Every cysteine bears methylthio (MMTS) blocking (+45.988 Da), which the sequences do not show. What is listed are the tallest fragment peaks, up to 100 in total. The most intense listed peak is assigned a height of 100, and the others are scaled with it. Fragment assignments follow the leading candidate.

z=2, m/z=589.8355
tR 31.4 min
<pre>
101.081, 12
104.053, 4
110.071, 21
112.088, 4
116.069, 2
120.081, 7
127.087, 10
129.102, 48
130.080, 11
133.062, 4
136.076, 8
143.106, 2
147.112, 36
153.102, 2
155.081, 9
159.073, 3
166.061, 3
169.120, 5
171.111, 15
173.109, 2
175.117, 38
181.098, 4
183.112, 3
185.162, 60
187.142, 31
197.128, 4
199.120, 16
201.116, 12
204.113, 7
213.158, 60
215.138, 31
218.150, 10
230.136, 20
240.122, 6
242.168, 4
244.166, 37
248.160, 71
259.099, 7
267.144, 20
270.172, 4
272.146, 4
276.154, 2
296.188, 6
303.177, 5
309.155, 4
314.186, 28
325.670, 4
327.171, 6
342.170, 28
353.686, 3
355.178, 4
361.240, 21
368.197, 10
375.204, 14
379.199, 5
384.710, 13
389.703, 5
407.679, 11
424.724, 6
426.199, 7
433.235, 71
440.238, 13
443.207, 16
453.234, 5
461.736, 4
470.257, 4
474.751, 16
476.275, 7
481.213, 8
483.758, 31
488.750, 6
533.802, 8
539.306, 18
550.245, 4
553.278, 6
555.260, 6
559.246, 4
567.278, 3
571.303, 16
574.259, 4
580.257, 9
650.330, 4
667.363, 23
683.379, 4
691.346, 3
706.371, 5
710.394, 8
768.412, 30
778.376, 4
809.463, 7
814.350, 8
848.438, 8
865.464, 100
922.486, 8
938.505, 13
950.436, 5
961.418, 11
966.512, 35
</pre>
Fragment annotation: 175.117 is y1; 440.238 is y3; 539.306 is y4; 667.363 is y5; 768.412 is y6; 384.710 is y6++; 865.464 is y7; 433.235 is y7++; 966.512 is y8; 483.758 is y8++; 213.158 is b2; 650.330 is y5-NH3; 325.670 is y5-NH3++; 848.438 is y7-NH3; 424.724 is y7-NH3++; 474.751 is y8-H2O++; 185.162 is a2; 187.142 is int(LT-CO); 197.128 is int(LT-H2O); 215.138 is int(LT); 110.071 is imm(H); 112.088 is imm(R-NH3)
Ranking:
#1 VLTPTQVQHR (0.98)
Chemical formula: C51H87N17O15
Calculated monoisotopic mass: 1177.6568 Da
Intensity explained: 45%
Backbone bonds with an ion: 7 of 9
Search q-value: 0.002
Precursor neutral mass: 1177.656 Da
Stretches of unproven order: V1-L2, Q8-H9

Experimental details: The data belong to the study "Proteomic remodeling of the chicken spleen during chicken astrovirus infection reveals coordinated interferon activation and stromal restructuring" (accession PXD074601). Organism: Gallus gallus. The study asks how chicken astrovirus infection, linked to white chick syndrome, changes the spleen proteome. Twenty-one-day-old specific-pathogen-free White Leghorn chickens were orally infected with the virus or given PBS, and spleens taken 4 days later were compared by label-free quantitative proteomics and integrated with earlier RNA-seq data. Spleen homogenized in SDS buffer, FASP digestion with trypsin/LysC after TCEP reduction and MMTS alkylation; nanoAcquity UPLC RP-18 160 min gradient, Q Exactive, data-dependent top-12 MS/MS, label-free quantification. Recorded for this sample: strain: specific-pathogen-free White Leghorn; material: spleen; time: 4 days post-infection. Proteolytic enzyme: trypsin. Instrument for these spectra: Q Exactive.